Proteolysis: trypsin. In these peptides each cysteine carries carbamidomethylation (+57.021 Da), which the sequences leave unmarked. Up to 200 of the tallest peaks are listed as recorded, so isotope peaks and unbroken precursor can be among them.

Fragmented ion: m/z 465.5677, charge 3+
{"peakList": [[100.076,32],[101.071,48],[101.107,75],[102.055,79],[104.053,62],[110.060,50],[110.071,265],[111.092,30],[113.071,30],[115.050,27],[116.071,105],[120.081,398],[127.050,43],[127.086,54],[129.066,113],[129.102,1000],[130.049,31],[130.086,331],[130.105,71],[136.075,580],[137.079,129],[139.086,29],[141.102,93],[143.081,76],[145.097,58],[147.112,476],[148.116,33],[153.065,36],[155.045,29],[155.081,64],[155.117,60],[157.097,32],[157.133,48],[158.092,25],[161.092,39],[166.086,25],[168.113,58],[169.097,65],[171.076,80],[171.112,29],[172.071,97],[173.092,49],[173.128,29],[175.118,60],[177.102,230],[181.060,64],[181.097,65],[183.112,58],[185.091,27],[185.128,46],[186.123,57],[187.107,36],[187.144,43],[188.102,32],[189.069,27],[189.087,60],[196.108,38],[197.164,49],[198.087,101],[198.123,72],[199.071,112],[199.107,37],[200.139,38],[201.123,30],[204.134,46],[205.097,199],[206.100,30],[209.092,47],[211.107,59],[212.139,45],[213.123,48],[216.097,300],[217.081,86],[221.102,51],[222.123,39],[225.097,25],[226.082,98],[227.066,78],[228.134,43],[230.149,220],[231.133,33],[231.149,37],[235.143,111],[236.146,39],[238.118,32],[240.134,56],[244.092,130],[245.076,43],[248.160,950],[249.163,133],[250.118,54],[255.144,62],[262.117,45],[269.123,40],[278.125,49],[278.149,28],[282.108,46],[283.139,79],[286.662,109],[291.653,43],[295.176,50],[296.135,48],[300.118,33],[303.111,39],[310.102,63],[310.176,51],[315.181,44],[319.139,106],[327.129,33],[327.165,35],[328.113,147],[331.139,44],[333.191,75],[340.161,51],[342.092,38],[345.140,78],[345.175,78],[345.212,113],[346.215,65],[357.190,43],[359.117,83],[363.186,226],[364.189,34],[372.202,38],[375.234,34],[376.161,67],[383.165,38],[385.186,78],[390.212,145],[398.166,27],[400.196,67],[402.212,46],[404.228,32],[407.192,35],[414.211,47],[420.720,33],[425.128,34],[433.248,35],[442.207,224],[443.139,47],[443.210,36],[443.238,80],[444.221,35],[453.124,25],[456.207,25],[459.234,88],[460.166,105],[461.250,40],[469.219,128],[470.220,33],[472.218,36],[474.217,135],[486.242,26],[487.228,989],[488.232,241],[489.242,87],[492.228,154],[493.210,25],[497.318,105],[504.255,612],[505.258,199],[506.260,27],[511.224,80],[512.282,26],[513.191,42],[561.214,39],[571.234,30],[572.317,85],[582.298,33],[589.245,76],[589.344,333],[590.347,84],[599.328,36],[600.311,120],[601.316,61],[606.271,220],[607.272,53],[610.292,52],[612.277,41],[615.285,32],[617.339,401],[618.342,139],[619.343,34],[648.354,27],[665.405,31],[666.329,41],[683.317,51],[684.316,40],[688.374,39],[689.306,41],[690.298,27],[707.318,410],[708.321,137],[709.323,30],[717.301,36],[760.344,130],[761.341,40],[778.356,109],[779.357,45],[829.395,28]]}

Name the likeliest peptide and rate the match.
KGFGNIATNEDTK, 0.99

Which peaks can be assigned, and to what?
101.107  a1
102.055  imm E
116.071  y2-NH3++
120.081  imm F
129.102  y1-H2O
130.086  y1-NH3
130.105  y1-H2O isotope
147.112  y1
148.116  y1 isotope
157.133  internal IA-CO
158.092  b3-H2O++
168.113  b2-H2O
169.097  b2-NH3
172.071  internal GN
173.092  y3-H2O++
177.102  internal GF-CO
185.128  internal IA
186.123  b2
188.102  internal TN-CO
189.087  internal DT-CO
198.087  internal TN-H2O
199.071  internal DT-H2O
200.139  internal NI-CO
205.097  internal GF
206.100  internal GF isotope
216.097  internal TN
217.081  internal DT
226.082  internal NE-H2O
227.066  internal ED-H2O
228.134  internal NI
230.149  y2-H2O
231.133  y2-NH3
244.092  internal NE
245.076  internal ED
248.160  y2
249.163  y2 isotope
262.117  internal GFG
315.181  b3-H2O
319.139  internal FGN
327.129  internal TNE-H2O
333.191  b3
345.140  internal TNE
345.175  y3-H2O
359.117  internal NED
363.186  y3
364.189  y3 isotope
372.202  b4-H2O
376.161  internal GFGN
390.212  b4
460.166  internal TNED
474.217  y4-H2O
486.242  b5-H2O
487.228  b5-NH3
488.232  b5-NH3 isotope
492.228  y4
504.255  b5
505.258  b5 isotope
506.260  b5 2nd isotope
589.245  y5-NH3
589.344  a6
590.347  a6 isotope
599.328  b6-H2O
600.311  b6-NH3
601.316  b6-NH3 isotope
606.271  y5
607.272  y5 isotope
617.339  b6
618.342  b6 isotope
619.343  b6 2nd isotope
688.374  b7
689.306  y6-H2O
690.298  y6-NH3
707.318  y6
708.321  y6 isotope
709.323  y6 2nd isotope
760.344  y7-H2O
761.341  y7-H2O isotope
778.356  y7
779.357  y7 isotope

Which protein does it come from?
Fibrinogen beta chain (Fgb, P14480), residues 289 to 301.

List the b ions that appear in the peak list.
b2, b3, b4, b5, b6 and b7.

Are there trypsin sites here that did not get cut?
Missed cleavage count: 1; located after K1.